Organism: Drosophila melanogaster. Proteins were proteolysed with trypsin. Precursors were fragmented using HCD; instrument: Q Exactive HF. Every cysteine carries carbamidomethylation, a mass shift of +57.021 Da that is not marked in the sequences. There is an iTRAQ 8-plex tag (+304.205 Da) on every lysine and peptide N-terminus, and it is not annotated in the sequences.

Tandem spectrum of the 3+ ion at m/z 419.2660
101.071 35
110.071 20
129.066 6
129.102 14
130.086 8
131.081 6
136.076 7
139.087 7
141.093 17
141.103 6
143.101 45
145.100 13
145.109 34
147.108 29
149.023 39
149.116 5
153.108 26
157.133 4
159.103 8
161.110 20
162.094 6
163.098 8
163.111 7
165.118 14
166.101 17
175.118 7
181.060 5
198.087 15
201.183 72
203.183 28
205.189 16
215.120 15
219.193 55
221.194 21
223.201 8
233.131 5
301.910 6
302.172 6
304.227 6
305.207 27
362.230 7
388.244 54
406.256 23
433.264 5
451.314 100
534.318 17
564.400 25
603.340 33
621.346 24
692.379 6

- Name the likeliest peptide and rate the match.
  TGASAIK
Confidence: 0.98
Could also be: none close

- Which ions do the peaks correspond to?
  451.31 [y1], 388.24 [y5-H2O 2+], 603.34 [b4-H2O], 564.40 [y2], 621.35 [b4], 406.26 [b1], 534.32 [b3], 692.38 [b5]

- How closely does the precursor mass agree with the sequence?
  The calculated value is m/z 419.2658, and the resulting error is +0.4 ppm.